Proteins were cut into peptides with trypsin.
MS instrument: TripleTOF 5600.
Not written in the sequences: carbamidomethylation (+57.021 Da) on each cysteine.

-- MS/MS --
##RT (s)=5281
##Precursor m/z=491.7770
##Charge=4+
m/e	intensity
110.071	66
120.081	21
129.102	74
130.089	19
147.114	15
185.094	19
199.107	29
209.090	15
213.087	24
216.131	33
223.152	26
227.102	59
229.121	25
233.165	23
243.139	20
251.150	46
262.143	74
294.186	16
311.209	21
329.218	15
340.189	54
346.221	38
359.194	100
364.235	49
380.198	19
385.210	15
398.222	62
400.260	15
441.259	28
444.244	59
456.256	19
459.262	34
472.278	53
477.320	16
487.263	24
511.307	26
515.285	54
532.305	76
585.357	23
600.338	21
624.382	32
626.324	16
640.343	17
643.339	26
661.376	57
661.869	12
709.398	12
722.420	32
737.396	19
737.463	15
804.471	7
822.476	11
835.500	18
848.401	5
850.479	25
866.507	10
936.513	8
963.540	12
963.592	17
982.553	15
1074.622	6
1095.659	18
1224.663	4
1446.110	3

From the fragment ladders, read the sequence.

The neutral mass is 1963.079 Da for the 4+ precursor at m/z 491.7770.

y ladder as read from the C-terminus, with water plus a proton (19.018) as the base:
y1 147.114: +128.096 = K
y2 262.143: +115.029 = D
y3 359.194: +97.051 = P
y4 472.278: +113.084 = L/I
y5 585.357: +113.079 = L/I
y6 722.420: +137.063 = H
y7 835.500: +113.080 = L/I
y8 982.553: +147.053 = F
Subtract the last y ion from the whole peptide (MH+): 981.53 = an unread stretch

The b series goes from the N-terminus, and its starting value is a proton (1.007):
b2 216.131: +215.124 = possibly K + S (order not shown)
b3 329.218: +113.087 = L/I
b4 444.244: +115.026 = D
b5 515.285: +71.041 = A
b6 643.339: +128.054 = Q

From b 643.339, y 982.553 and the neutral mass: 339.20 = an unread stretch

These singly charged ions give only part of the sequence: <215.124>LDAQ<339.20>FLHLLPDK. Leu and Ile weigh the same, so both are written L.

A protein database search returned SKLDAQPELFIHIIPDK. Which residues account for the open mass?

The gap of 215.124 is SK, calculated 215.127.
The gap of 339.20 is PEL, calculated 339.179.
Peptide mass: 1963.078 Da (calculated).

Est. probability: 0.99
Interpreted peaks: 359.194: y3; 129.102: y1-H2O; 262.143: y2; 110.071: imm H; 398.222: internal-FIH; 227.102: internal-PE; 444.244: b4; 661.376: y11^2; 340.189: internal-PEL; 515.285: b5; 472.278: y4; 364.235: internal-IHI; 251.150: internal-IH; 216.131: b2; 722.420: y6; 199.107: b2-NH3; 441.259: y11^3; 643.339: b6; 213.087: internal-PD; 585.357: y5; 120.081: imm F; 311.209: b3-H2O; 600.338: internal-PELFI; 737.396: internal-PELFIH; 185.094: internal-PD-CO; 835.500: y7; 1095.659: y9; 626.324: b6-NH3; 477.320: internal-IHII; 147.114: y1; 329.218: b3; 982.553: y8; 1224.663: b11-H2O